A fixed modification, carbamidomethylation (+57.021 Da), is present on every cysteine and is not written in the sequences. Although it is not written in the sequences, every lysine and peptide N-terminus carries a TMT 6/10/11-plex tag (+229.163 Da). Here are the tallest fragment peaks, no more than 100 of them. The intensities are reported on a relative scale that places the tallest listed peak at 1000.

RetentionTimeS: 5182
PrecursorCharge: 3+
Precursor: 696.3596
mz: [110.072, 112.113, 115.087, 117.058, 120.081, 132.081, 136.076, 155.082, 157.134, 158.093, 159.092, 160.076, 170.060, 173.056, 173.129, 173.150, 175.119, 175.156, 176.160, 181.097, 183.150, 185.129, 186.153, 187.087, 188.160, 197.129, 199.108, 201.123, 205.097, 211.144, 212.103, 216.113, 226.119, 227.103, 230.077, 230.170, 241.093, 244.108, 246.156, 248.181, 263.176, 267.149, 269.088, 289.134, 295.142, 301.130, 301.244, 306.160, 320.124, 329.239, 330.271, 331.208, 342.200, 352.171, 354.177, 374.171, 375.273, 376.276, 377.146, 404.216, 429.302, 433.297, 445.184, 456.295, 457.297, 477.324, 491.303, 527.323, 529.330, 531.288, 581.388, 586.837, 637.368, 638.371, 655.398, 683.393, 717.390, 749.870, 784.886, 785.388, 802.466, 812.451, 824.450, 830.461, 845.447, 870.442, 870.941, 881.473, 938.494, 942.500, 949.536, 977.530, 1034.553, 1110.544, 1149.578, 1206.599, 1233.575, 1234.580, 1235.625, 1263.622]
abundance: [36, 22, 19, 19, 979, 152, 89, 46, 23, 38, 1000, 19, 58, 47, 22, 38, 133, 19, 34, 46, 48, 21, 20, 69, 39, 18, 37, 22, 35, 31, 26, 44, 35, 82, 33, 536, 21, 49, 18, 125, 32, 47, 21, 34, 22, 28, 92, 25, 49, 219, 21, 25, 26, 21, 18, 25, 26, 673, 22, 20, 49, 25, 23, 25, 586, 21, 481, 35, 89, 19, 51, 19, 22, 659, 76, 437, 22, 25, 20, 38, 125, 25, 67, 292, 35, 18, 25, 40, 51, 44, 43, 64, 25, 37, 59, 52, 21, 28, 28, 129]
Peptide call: VQPEFFGDGGWFDK (confidence 0.99)
Modifications: only the fixed ones; Monoisotopic mass: 2086.0566 Da; Share of listed intensity explained: 78%; Cleavages seen: 12 of 13; Measured neutral mass: 2086.057 Da; Residues the ladder does not order: P3-E4
Ions assigned: y_1 (376.28); y_2 (491.30); y_2^2 (246.16); y_3 (638.37); y_4 (824.45); y_5 (881.47); y_6 (938.49); y_8 (1110.54); b_1 (329.24); b_2 (457.30); b_4 (683.39); b_5 (830.46); b_6 (977.53); b_7 (1034.55); b_8 (1149.58); b_9 (1206.60); b_10 (1263.62); y_4-NH3^2 (404.22); b_5-H2O (812.45); a_1 (301.24); a_2 (429.30); a_4 (655.40); a_5 (802.47); a_6 (949.54); a_10 (1235.63); int(GD) (173.06); int(PE-CO) (199.11); int(FG) (205.10); int(GW-CO) (216.11); int(QP) (226.12); int(PE) (227.10); int(GDG) (230.08); int(GW) (244.11); int(FF-CO) (267.15); int(FF) (295.14); int(GGW) (301.13); int(FGD) (320.12); int(PEF) (374.17); int(FGDG) (377.15); imm(F) (120.08); imm(W) (159.09); cleaved tag (230.17)

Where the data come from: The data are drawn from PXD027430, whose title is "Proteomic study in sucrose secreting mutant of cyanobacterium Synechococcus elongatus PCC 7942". This sample is of Synechococcus elongatus PCC 7942 = FACHB-805 origin. Recorded for this sample: strain: PCC 7942. The sample was digested using trypsin. Measured on Q Exactive HF.